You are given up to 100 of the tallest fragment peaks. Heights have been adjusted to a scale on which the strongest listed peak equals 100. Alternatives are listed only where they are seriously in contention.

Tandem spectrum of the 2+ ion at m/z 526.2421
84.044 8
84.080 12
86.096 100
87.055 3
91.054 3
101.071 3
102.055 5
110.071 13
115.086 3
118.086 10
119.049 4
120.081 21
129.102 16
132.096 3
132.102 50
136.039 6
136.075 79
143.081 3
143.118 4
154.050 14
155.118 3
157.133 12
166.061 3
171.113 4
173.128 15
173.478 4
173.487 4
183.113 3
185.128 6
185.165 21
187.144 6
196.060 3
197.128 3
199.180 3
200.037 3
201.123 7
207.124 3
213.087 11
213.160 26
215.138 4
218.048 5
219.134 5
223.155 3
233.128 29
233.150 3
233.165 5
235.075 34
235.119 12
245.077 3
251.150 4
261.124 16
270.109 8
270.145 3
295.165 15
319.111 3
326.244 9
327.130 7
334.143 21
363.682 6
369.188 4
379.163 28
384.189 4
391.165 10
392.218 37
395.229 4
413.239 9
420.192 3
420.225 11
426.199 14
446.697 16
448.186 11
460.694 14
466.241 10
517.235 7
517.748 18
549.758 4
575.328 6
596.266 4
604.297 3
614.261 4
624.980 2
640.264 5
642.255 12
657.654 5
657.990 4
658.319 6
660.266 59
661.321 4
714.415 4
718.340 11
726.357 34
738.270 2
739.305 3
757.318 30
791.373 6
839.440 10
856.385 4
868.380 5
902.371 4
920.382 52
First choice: SM[Oxidation]VGGPDPYL
Match probability: 99%
Could also be: n/a
Formula: C46H70N10O16S | Monoisotopic mass: 1050.4692 Da | Mass error: +0.4 ppm | Explained intensity: 54% | Backbone bonds with an ion: 7 of 9 | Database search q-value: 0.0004 | Source protein: Protein argonaute-4 (AGO4, Q9HCK5) | Protein positions: 377-386 | Taxon: Homo sapiens | Measured neutral mass: 1050.470 Da | Order not shown by the fragments: S1-M2, P6-D7
Interpreted peaks: 86.10: imm L/I | 132.10: y(1) | 136.08: imm Y | 213.09: internal PD | 233.13: internal PY-CO | 235.08: b(2) | 261.12: internal PY | 270.11: internal GPD | 270.15: b(3)-CH4SO | 295.17: y(2) | 327.13: internal GGPD | 334.14: b(3) | 384.19: b(5)-CH4SO | 391.17: b(4) | 392.22: y(3) | 420.19: a(5) | 448.19: b(5) | 517.24: precursor-H2O 2+ | 596.27: b(7)-CH4SO | 604.30: y(5) | 642.26: b(7)-H2O | 660.27: b(7) | 661.32: y(6) | 718.34: y(7) | 739.31: b(8)-H2O | 757.32: b(8) | 856.39: b(9)-CH4SO | 902.37: b(9)-H2O | 920.38: b(9)

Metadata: The origin of the sample is Homo sapiens. Conditions of this sample: run type: fraction series; strain: SK-N-MC expressing HLA-A*02:01; material: cells; health: Ewing sarcoma; treatment: interferon gamma; dose: 100 IU/mL; time: 24 h; extract: HLA class I peptides (bb7.2 immunoprecipitation); fraction: 10. The spectra come from peptides that were not subjected to protease digestion. Peptides were fragmented with HCD and the spectra were recorded on Orbitrap Fusion.